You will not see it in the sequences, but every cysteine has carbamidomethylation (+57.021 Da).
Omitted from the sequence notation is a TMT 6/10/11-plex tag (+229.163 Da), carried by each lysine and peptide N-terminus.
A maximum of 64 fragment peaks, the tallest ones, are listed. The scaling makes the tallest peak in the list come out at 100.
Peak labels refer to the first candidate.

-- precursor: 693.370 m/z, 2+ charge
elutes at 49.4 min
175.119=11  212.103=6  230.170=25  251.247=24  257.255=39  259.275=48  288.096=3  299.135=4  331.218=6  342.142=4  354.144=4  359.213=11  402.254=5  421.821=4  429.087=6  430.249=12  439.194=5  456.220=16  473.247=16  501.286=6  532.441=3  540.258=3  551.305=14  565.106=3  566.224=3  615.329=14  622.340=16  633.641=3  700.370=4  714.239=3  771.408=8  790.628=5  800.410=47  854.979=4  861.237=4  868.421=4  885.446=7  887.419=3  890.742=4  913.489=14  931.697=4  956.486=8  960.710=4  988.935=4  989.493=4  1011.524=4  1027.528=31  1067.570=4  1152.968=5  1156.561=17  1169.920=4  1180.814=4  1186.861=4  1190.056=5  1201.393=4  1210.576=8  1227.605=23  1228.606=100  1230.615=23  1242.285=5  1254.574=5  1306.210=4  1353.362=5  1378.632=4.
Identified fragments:
175.119	y1+
473.247	y4+
700.370	y7+
771.408	y8+
885.446	y9+
956.486	y10+
1027.528	y11+
359.213	b1+
430.249	b2+
501.286	b3+
615.329	b4+
800.410	b7+
913.489	b8+
456.220	y4-NH3+
868.421	y9-NH3+
331.218	a1+
402.254	a2+
299.135	PNS internal
230.170	cleaved tag
Leading candidate: EAANAGGIPNSR
Conf.: very high
Other candidates: -
Mods: only the fixed ones
Formula: C54[13C]4H97N18[15N]O20
Bond coverage: 8 of 11
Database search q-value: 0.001
Protein's organism: Mytilus galloprovincialis
Stretches of unproven order: P9-S11

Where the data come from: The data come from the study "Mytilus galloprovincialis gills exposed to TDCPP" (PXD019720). Taxon: Mytilus galloprovincialis. Proteins were subjected to digestion with trypsin. Spectrometer: LTQ Orbitrap Elite.